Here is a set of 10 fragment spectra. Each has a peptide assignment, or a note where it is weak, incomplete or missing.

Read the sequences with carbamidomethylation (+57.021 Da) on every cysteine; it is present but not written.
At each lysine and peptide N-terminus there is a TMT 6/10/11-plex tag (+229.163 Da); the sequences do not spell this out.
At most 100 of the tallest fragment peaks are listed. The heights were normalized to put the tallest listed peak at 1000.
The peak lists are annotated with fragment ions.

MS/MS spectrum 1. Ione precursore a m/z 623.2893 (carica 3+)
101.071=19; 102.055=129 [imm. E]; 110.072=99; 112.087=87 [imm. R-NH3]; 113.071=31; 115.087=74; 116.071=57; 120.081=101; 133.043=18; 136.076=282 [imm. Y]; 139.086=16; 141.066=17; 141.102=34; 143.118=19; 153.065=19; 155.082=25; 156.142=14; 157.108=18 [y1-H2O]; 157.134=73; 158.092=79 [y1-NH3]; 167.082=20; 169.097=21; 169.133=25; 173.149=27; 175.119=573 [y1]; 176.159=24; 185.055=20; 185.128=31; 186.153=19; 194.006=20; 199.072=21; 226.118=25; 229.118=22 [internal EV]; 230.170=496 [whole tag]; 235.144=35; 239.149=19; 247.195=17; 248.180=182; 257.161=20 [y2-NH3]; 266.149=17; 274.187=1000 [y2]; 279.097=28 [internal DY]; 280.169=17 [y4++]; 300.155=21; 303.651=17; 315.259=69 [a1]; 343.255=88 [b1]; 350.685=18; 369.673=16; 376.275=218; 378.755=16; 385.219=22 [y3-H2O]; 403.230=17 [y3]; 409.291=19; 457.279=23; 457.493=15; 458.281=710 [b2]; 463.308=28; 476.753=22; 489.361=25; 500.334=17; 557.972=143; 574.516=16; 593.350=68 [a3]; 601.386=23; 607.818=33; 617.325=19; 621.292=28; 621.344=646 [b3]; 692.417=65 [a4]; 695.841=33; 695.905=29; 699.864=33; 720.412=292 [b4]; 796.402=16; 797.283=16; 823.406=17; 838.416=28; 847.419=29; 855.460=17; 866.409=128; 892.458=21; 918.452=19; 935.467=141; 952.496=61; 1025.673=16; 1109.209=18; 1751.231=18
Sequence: LDYVPSS[+79.9663]AS[+79.9663]REVR
How sure: toss-up, 45%
Also possible: LDYVPS[+79.9663]SAS[+79.9663]REVR - long shot, 30%; LDYVPS[+79.9663]S[+79.9663]ASREVR - long shot, 20%
Too few site-determining ions to place the modification firmly.

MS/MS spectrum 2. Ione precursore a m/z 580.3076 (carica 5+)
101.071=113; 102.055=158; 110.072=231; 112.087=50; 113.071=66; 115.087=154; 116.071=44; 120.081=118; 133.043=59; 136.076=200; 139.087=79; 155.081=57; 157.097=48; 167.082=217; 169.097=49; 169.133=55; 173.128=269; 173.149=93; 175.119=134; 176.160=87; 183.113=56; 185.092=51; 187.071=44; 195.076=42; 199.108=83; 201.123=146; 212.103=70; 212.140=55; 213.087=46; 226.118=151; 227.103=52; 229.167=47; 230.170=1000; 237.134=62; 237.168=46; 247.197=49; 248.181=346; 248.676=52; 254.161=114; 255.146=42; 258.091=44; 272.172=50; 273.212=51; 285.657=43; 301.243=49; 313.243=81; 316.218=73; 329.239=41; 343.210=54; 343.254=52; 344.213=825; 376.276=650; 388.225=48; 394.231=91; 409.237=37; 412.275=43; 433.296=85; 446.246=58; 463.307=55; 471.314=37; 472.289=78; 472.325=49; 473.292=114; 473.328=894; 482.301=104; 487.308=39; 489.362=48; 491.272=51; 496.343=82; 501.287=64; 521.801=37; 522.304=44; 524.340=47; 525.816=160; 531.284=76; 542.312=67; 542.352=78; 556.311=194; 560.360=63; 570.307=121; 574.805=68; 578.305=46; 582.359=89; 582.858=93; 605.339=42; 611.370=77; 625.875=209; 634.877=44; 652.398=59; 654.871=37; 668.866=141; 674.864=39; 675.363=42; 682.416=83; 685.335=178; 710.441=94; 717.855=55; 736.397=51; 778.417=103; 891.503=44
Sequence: none found

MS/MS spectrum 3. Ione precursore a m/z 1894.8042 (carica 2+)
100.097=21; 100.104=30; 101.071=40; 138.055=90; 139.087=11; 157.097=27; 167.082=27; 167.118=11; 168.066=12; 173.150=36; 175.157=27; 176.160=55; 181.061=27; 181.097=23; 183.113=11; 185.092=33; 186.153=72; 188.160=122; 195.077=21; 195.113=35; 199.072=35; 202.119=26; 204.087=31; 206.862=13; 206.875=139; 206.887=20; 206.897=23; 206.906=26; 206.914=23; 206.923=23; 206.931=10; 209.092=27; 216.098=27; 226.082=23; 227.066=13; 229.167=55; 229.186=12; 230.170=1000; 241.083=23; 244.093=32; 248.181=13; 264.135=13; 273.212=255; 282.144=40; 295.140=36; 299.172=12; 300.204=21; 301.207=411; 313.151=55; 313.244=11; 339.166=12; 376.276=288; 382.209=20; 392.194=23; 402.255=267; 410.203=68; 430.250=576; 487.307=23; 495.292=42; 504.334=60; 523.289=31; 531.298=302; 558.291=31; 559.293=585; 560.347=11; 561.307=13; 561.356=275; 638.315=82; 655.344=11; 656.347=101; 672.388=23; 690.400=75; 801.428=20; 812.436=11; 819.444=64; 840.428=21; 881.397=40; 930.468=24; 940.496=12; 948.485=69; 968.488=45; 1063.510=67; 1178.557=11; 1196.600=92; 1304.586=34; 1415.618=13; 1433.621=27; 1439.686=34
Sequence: unknown

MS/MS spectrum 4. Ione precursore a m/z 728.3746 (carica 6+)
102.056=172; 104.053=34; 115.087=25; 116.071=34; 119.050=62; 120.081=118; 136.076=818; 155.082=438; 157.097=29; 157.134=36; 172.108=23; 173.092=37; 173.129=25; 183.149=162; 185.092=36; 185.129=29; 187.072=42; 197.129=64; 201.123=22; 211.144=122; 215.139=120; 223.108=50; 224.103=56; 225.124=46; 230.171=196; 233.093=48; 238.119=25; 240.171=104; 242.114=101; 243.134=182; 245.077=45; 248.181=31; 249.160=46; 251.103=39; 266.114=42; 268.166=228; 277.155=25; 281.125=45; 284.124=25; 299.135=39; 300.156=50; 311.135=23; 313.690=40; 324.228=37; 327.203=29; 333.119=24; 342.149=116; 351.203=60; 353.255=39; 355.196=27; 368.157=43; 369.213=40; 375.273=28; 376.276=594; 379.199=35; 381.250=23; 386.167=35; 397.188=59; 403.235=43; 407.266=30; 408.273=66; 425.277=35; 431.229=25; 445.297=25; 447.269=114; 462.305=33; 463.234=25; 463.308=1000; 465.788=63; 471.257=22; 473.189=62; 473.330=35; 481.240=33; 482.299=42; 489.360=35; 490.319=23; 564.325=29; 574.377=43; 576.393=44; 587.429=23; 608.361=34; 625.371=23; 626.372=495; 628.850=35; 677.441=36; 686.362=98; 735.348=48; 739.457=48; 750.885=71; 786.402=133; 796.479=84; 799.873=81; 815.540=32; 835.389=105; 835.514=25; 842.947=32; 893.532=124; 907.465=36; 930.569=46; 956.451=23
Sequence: unassigned

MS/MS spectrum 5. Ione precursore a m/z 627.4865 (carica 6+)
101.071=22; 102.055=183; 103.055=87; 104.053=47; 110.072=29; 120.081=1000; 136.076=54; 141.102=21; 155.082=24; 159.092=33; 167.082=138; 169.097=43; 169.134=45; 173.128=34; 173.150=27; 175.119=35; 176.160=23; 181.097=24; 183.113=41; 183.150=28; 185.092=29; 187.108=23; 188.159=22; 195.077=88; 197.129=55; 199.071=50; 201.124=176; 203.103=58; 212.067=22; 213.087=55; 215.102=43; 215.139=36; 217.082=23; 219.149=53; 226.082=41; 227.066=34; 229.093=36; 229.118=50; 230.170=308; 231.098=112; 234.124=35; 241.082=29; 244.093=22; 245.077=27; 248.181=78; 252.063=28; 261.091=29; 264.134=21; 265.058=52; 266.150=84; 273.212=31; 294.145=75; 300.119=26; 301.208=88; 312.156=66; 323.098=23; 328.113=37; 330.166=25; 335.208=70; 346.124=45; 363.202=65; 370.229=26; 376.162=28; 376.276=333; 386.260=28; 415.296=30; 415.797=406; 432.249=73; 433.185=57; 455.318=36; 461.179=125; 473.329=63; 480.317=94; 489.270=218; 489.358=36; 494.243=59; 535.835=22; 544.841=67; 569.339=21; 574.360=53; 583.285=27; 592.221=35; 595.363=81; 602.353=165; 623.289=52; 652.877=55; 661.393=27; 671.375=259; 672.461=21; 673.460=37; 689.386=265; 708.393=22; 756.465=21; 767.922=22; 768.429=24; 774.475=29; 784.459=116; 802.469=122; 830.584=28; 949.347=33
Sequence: not identified

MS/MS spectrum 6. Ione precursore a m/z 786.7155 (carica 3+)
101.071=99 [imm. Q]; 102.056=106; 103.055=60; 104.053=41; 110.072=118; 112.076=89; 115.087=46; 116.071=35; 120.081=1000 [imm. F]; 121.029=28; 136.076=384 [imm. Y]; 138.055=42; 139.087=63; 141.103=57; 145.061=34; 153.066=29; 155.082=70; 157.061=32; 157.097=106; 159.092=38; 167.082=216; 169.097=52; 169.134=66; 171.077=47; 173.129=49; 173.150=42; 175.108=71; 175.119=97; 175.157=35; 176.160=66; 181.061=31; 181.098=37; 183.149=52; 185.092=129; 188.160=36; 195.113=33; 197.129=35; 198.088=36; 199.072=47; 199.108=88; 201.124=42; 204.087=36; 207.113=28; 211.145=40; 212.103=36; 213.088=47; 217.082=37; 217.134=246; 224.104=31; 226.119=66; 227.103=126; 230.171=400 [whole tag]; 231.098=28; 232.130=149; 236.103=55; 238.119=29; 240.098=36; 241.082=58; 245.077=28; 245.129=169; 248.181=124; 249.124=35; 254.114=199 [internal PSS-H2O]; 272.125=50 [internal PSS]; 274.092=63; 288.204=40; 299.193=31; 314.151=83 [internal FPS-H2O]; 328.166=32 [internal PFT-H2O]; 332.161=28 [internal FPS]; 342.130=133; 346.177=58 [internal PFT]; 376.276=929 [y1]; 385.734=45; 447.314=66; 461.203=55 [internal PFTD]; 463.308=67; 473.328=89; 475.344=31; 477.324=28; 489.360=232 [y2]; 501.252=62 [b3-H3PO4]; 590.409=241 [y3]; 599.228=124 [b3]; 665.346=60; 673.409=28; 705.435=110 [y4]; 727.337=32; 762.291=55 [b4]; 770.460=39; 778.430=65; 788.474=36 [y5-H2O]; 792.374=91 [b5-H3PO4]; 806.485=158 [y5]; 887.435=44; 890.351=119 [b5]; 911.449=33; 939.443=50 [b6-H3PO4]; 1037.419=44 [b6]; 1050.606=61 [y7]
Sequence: SS[+79.9663]DYQFPSSPFTDTLK
How sure: likely, 65%
Also possible: S[+79.9663]SDYQFPSSPFTDTLK - long shot, 35%
Too few site-determining ions to place the modification firmly.

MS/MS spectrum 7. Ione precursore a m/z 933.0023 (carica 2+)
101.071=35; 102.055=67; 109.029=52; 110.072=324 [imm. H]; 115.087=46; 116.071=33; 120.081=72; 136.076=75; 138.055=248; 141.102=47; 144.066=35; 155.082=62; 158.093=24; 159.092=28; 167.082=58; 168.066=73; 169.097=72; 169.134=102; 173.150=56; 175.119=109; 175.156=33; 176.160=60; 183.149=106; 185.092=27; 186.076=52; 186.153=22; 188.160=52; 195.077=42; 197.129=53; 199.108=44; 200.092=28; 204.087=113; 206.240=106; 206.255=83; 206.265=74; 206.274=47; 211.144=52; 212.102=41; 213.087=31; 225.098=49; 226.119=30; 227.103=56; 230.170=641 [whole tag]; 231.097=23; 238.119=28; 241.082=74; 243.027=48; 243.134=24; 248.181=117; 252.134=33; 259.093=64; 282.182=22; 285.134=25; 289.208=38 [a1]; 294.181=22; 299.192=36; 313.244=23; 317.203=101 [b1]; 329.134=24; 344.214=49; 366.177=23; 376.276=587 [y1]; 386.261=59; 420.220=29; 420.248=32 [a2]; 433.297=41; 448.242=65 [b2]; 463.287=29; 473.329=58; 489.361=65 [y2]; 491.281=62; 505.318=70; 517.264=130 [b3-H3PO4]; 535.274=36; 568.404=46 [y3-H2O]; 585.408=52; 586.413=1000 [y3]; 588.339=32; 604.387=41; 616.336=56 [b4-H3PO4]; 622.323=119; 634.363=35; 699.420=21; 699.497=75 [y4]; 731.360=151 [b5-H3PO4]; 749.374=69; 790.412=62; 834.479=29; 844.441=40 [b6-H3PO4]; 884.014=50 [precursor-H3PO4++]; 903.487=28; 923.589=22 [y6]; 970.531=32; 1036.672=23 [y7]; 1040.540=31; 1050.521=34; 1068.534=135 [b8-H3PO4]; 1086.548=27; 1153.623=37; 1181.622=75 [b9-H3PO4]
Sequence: SMS[+79.9663]VDLSHIPLK
How sure: near certain, 98%
Molecular formula: C74[13C]8H140N17[15N]2O25PS | Precursor error: -1.9 ppm | Intensity explained: 47% | Cleavages seen: 8 of 11

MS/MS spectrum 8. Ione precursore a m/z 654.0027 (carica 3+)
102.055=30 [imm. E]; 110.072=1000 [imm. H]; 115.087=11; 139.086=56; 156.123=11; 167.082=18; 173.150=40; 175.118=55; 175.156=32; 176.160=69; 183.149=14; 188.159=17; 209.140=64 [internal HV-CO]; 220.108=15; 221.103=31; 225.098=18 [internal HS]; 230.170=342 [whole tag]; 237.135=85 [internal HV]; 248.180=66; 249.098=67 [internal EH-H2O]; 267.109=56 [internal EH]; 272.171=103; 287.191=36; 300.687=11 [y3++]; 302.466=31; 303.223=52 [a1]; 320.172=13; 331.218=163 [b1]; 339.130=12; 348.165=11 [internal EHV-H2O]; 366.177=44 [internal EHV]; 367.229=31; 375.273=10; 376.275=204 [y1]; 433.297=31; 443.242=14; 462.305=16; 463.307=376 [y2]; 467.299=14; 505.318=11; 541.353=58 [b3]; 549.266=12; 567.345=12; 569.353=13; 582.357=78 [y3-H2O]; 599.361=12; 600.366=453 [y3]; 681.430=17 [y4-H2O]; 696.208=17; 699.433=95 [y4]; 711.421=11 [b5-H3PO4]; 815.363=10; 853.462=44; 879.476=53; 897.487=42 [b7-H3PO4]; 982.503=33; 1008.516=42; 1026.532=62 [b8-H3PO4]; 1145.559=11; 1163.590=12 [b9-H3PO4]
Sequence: TPLTS[+79.9663]ADEHVHSK
How sure: toss-up, 55%
Also possible: TPLT[+79.9663]SADEHVHSK - toss-up, 45%
Too few site-determining ions to place the modification firmly.

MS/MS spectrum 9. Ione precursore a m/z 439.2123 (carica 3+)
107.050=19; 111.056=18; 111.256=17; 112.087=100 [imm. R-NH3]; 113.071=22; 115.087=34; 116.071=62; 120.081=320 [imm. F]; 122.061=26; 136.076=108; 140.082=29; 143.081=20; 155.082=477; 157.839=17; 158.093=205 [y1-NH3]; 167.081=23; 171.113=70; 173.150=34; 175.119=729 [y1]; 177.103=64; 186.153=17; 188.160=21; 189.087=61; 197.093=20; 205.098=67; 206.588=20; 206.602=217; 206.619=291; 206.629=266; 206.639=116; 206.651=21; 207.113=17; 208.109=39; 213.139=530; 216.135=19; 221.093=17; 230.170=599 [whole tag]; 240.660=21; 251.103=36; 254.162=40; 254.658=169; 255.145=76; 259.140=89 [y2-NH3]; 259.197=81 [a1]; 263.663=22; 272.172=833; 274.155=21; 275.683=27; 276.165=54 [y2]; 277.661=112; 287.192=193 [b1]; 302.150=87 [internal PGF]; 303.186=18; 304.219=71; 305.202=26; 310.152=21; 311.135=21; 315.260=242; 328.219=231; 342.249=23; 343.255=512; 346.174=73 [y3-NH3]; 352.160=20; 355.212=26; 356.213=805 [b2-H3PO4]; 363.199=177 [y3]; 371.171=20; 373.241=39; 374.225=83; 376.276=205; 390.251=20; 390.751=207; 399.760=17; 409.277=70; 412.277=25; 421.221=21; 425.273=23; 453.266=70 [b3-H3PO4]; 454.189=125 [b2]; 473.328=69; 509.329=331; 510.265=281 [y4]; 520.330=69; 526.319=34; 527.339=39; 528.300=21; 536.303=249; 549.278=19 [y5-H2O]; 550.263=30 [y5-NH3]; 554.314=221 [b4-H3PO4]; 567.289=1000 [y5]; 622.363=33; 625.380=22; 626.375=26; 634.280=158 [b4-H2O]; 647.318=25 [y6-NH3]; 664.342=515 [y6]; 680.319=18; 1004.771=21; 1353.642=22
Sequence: GS[+79.9663]PTPGFSTR
How sure: very likely, 95%
Molecular formula: C51[13C]4H88N14[15N]O20P | Precursor error: -1.6 ppm | Intensity explained: 46% | Cleavages seen: 8 of 9

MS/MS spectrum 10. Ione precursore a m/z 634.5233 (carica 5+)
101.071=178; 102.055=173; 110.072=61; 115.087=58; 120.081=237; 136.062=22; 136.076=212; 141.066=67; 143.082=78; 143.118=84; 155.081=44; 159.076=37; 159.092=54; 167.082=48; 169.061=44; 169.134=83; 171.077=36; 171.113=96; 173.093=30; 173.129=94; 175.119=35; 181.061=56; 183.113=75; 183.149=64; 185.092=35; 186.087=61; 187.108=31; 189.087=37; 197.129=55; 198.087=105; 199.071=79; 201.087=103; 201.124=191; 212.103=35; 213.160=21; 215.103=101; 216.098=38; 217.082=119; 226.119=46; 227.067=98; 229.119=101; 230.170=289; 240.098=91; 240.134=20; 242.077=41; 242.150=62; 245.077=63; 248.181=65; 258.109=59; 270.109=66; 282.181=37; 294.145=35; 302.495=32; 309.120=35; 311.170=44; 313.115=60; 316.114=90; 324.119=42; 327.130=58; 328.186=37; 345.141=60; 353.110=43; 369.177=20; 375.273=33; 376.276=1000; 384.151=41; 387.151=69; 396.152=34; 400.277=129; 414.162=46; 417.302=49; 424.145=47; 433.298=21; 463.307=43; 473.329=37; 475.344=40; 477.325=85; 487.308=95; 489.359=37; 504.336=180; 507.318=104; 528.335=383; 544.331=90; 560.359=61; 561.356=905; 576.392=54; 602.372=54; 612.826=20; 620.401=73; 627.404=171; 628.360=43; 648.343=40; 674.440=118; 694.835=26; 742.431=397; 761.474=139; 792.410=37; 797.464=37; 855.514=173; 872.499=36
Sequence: no confident match

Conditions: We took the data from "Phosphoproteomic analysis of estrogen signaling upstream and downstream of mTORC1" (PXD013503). The analysed material came from Homo sapiens. MS instrument: Q Exactive.